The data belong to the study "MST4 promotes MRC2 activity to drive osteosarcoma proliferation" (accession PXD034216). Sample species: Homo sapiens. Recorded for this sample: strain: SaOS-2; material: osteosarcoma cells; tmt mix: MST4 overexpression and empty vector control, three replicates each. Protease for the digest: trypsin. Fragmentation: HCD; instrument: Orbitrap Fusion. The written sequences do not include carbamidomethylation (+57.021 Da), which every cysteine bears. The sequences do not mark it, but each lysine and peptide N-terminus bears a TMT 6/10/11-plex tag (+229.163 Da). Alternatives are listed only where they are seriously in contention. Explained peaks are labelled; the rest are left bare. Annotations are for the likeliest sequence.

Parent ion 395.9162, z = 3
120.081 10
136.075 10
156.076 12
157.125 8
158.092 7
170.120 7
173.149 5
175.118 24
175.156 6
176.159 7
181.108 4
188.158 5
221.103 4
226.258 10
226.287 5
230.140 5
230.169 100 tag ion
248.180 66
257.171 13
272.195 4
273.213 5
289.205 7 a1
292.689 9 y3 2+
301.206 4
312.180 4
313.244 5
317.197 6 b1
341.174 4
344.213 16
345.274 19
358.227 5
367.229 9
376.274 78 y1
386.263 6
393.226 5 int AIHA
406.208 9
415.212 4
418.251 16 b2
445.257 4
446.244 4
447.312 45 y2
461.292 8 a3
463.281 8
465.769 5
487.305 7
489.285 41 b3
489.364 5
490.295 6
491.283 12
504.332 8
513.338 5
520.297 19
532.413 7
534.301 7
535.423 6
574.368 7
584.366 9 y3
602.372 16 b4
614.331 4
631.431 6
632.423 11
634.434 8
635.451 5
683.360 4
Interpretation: STAIHAK
Confidence in the match: 98%
PTMs: only the fixed ones | Formula: C47[13C]8H94N12[15N]2O14 | Calculated mass: 1184.7283 Da | Explained intensity: 43% | Cleavages seen: 6 of 6 | Protein match: tRNA-uridine aminocarboxypropyltransferase 1 (DTWD1, Q8N5C7) | Position in protein: 106-112 | Neutral mass: 1184.727 Da